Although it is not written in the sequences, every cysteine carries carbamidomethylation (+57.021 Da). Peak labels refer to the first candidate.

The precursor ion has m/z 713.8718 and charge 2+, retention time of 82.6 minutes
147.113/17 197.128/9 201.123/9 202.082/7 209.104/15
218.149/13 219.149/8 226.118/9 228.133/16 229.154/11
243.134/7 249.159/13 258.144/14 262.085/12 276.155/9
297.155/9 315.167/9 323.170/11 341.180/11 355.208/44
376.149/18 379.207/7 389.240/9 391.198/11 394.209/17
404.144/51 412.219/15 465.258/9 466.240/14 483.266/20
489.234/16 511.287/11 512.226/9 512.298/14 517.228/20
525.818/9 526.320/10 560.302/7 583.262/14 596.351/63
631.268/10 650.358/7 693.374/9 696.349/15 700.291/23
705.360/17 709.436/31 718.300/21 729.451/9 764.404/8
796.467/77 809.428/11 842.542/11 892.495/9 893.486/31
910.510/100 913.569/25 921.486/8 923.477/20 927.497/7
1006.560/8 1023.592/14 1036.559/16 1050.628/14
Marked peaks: 147.11 is y1 +K, 218.15 is y2 +A, 355.21 is y3 +H, 483.27 is y4 +Q, 596.35 is y5 +L, 709.44 is y6 +I, 796.47 is y7 +S, 910.51 is y8 +N, 1023.59 is y9 +L, 512.30 is y9^2, 404.14 is b3 +[-17.0265]-QEY, 517.23 is b4 +L, 631.27 is b5 +N, 718.30 is b6 +S, 201.12 is y2-NH3, 465.26 is y4-H2O, 466.24 is y4-NH3, 892.50 is y8-H2O, 893.49 is y8-NH3, 1006.56 is y9-NH3, 700.29 is b6-H2O, 376.15 is a3, 489.23 is a4, 705.36 is precursor-NH3^2, 202.08 is int. NS, 209.10 is int. HA, 228.13 is int. LN, 297.16 is int. LNS-H2O, 315.17 is int. LNS, 379.21 is int. LQH, 391.20 is int. YLN
ID: [-17.0265]-QEYLNSILQHAK
Posterior probability: 0.99
Also possible: none found
Calculated monoisotopic mass: 1425.7252 Da; Cleavages seen: 9 of 11; Residues whose order the peaks leave open: Q1-Y3
Looks chimeric with: TCLHAILNILEK (2+), giving 262.09 is b2, 276.16 is y2, 389.24 is y3, 512.23 is b4, 583.26 is b5, 696.35 is b6, 729.45 is y6, 809.43 is b7, 913.57 is y8, 923.48 is b8, 1036.56 is b9, 1050.63 is y9

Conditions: The sample comes from Homo sapiens. Conditions of this sample: strain: NB4; material: cells; medium: RPMI-1640; method: label-free nanoLC-MS/MS, Q Exactive, Top10 HCD. Fragmentation type: HCD.